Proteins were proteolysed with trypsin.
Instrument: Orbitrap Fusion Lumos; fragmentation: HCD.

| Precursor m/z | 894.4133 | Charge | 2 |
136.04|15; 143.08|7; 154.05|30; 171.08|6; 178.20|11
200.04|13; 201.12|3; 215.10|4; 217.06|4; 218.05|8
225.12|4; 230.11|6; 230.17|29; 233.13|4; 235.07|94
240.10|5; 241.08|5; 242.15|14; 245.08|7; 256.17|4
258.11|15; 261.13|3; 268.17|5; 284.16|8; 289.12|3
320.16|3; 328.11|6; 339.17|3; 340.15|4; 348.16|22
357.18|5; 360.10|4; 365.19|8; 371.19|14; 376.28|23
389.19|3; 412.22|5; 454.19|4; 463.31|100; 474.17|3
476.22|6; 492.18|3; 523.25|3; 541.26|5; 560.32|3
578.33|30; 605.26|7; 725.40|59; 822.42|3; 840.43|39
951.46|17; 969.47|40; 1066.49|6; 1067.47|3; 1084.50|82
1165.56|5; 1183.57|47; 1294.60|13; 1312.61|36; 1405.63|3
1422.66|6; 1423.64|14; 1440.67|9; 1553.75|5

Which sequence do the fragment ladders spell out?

Given a precursor m/z of 894.4133 and a charge of 2+, the neutral mass equals 1786.812 Da.

Stepping through the y ions from the C-terminus, beginning from water plus a proton (19.018):
y1 376.28: +357.26 = K(+229.16)
y2 463.31: +87.03 = S
y3 578.33: +115.02 = D
y4 725.40: +147.07 = F
y5 840.43: +115.03 = D
y6 969.47: +129.04 = E
y7 1084.50: +115.03 = D
y8 1183.57: +99.07 = V
y9 1312.61: +129.04 = E
y10 1440.67: +128.06 = Q
y11 1553.75: +113.08 = L/I
Beyond the last y ion, up to the whole peptide (MH+): 234.07 = maybe M(+15.99) + S; order not shown

b ladder (N-terminus first), start = proton (1.007):
b2 235.07: +234.06 = maybe M(+15.99) + S; order not shown
b3 348.16: +113.09 = L/I
b4 476.22: +128.06 = Q
b5 605.26: +129.04 = E

The steps fix {234.06}LQEVDEDFDSK(tmt), where a mass stands for residues that they leave open. L is written for L/I.

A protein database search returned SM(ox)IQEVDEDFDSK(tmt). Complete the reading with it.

234.06 = SM(ox) (calculated 234.067)
Calculated mass 1786.813 Da; observed 1786.812 Da.

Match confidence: 0.99
Peak labels: b2-CH4SO 171.08, VD internal 215.10, b2-H2O 217.06, QE-CO internal 230.11, tag ion 230.17, M(ox)I-CO internal 233.13, b2 235.07, QE-H2O internal 240.10, IQ internal 242.15, DE internal 245.08, QE internal 258.11, M(ox)I internal 261.13, b3-CH4SO 284.16, a3 320.16, QEV-H2O internal 339.17, b3 348.16, QEV internal 357.18, DED internal 360.10, IQE internal 371.19, y1 376.28, M(ox)IQ internal 389.19, b4-CH4SO 412.22, y2 463.31, b4 476.22, b5-CH4SO 541.26, y3-H2O 560.32, y3 578.33, b5 605.26, y4 725.40, y5-H2O 822.42, y5 840.43, y6-H2O 951.46, y6 969.47, y7-H2O 1066.49, y7-NH3 1067.47, y7 1084.50, y8-H2O 1165.56, y8 1183.57, y9-H2O 1294.60, y9 1312.61, y10-H2O 1422.66, y10-NH3 1423.64, y10 1440.67, y11 1553.75